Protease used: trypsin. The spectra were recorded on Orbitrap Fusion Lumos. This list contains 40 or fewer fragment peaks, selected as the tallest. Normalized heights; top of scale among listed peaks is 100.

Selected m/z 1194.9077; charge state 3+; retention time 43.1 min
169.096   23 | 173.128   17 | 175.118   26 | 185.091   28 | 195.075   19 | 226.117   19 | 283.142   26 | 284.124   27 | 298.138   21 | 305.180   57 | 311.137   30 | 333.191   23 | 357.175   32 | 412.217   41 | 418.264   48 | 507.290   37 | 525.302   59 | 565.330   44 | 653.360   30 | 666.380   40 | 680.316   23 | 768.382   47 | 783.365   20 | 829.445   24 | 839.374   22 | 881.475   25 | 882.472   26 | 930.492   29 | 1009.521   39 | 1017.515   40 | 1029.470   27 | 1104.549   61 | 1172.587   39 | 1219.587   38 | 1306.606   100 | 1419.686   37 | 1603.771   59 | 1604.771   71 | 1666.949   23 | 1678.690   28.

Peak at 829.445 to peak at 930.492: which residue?
The step is 101.047; threonine (T) has residue mass 101.048 and matches it.

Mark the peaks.
169.10 (b2); 185.09 (PS internal); 283.14 (YF-CO internal); 284.12 (b3); 305.18 (y3); 311.14 (YF internal); 357.18 (IQD internal); 412.22 (b4); 418.26 (y4); 507.29 (b5-H2O); 525.30 (b5); 565.33 (y5); 653.36 (b6); 666.38 (y6); 680.32 (b12-NH3++); 768.38 (b7); 829.45 (y7); 881.48 (b8); 882.47 (b8 13C); 930.49 (y8); 1009.52 (b9); 1017.52 (y9); 1104.55 (y10); 1172.59 (b10); 1219.59 (y11); 1306.61 (y12); 1419.69 (y13); 1603.77 (y15); 1604.77 (y15 13C)

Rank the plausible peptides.
PADKIQDLQYFGEFGGVNPSISDSSTYTFLSAK
Match confidence: probable

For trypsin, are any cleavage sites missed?
Count: 1. Location: after K4.

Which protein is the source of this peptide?
Cystathionine gamma-synthase (Fjoh_2131, A5FI08), residues 6 to 38.

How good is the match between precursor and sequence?
The m/z should be 1194.9140 in theory, so the error is -5.3 ppm.

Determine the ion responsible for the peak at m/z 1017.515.
The ion at m/z 1017.515 is y9, corresponding to the last 9 residues (STYTFLSAK), charge 1+.